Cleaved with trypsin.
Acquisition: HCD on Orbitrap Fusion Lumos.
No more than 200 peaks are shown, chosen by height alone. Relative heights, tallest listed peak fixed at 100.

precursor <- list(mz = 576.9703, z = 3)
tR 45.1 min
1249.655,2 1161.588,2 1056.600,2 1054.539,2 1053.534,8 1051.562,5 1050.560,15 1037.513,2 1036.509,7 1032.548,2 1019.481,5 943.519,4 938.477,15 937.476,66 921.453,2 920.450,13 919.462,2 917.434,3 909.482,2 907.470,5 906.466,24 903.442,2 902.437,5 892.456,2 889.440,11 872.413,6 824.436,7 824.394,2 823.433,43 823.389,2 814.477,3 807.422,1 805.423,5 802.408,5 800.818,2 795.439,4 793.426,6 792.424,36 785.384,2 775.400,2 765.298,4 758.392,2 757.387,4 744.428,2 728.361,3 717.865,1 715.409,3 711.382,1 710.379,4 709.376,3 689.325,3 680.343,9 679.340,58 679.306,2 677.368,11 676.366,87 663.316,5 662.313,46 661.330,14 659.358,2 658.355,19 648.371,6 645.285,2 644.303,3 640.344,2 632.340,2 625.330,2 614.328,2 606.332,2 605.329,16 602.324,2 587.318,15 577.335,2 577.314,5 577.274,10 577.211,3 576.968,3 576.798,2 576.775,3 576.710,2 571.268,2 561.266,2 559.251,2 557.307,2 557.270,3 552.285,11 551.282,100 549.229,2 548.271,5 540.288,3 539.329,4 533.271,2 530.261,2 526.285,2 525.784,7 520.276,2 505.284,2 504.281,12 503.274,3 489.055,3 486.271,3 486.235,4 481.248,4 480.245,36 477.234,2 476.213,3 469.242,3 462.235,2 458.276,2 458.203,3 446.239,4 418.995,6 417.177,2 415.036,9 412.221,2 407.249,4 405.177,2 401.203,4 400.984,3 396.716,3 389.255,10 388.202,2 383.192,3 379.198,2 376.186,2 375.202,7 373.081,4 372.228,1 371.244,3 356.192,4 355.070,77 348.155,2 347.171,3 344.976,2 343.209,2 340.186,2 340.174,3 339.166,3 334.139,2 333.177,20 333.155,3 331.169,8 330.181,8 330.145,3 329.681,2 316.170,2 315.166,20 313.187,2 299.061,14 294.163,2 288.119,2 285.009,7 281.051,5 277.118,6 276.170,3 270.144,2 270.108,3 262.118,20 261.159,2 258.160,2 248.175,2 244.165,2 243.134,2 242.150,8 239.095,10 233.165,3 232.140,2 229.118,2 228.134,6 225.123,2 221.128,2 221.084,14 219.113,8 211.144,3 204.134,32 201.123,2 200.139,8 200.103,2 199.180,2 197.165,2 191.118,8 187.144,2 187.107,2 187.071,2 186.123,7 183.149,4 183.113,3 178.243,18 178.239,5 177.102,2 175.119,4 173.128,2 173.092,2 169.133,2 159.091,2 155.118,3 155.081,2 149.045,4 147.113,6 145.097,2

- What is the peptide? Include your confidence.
  KFLDTAFNLQAFEGK
Chance of being right: 99%
Other possibilities: none

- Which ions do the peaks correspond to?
  145.097 [int. TA-CO] | 147.113 [y(1)] | 155.081 [int. TA-H2O] | 173.092 [int. TA] | 186.123 [b(3)-H2O++] | 187.071 [int. EG] | 187.107 [y(2)-NH3] | 191.118 [int. AF-CO] | 200.103 [int. QA] | 200.139 [int. NL-CO] | 201.123 [int. LD-CO] | 204.134 [y(2)] | 219.113 [int. AF] | 228.134 [int. NL] | 229.118 [int. LD] | 233.165 [int. FL-CO] | 242.150 [int. LQ] | 248.175 [a(2)] | 258.160 [b(2)-H2O] | 261.159 [int. FL] | 262.118 [int. FN] | 270.108 [int. DTA-H2O] | 276.170 [b(2)] | 277.118 [int. FE] | 288.119 [int. DTA] | 294.163 [b(5)-H2O++] | 313.187 [int. LQA] | 315.166 [y(3)-H2O] | 316.170 [y(3)-H2O isotope] | 329.681 [b(6)-H2O++] | 330.145 [int. AFE-H2O] | 331.169 [y(6)-H2O++] | 333.155 [int. AFN] | 333.177 [y(3)] | 334.139 [int. FEG] | 340.174 [y(6)++] | 347.171 [int. QAF] | 348.155 [int. AFE] | 356.192 [int. NLQ] | 371.244 [b(3)-H2O] | 372.228 [b(3)-NH3] | 375.202 [int. FNL] | 376.186 [int. FLD] | 388.202 [y(7)-NH3++] | 389.255 [b(3)] | 396.716 [y(7)++] | 401.203 [int. LDTA] | 405.177 [int. AFEG] | 412.221 [b(7)++] | 446.239 [int. AFNL] | 462.235 [y(4)-H2O] | 469.242 [b(8)++] | 476.213 [int. QAFE] | 477.234 [int. FLDT] | 480.245 [y(4)] | 481.248 [y(4) isotope] | 486.271 [b(4)-H2O] | 504.281 [b(4)] | 505.284 [b(4) isotope] | 525.784 [b(9)++] | 526.285 [b(9)++ isotope] | 533.271 [y(5)-H2O] | 551.282 [y(5)] | 552.285 [y(5) isotope] | 576.968 [parent+++] | 577.335 [a(5)] | 587.318 [b(5)-H2O] | 605.329 [b(5)] | 606.332 [b(5) isotope] | 625.330 [b(11)++] | 648.371 [a(6)] | 658.355 [b(6)-H2O] | 659.358 [b(6)-H2O isotope] | 661.330 [y(6)-H2O] | 662.313 [y(6)-NH3] | 663.316 [y(6)-NH3 isotope] | 676.366 [b(6)] | 677.368 [b(6) isotope] | 679.340 [y(6)] | 680.343 [y(6) isotope] | 775.400 [y(7)-NH3] | 792.424 [y(7)] | 793.426 [y(7) isotope] | 795.439 [a(7)] | 805.423 [b(7)-H2O] | 823.433 [b(7)] | 824.436 [b(7) isotope] | 889.440 [y(8)-NH3] | 906.466 [y(8)] | 907.470 [y(8) isotope] | 909.482 [a(8)] | 919.462 [b(8)-H2O] | 920.450 [b(8)-NH3] | 921.453 [b(8)-NH3 isotope] | 937.476 [b(8)] | 938.477 [b(8) isotope] | 1032.548 [b(9)-H2O] | 1036.509 [y(9)-NH3] | 1037.513 [y(9)-NH3 isotope] | 1050.560 [b(9)] | 1051.562 [b(9) isotope] | 1053.534 [y(9)] | 1054.539 [y(9) isotope] | 1161.588 [b(10)-NH3] | 1249.655 [b(11)]

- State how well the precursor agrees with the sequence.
  Since the calculated m/z is 576.9700, the error works out to +0.5 ppm.

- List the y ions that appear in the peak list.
  y1, y2, y3, y4, y5, y6, y7, y8 and y9.

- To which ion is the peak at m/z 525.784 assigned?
  m/z 525.784 represents b(9)++, namely the first 9 residues (KFLDTAFNL), charge 2+.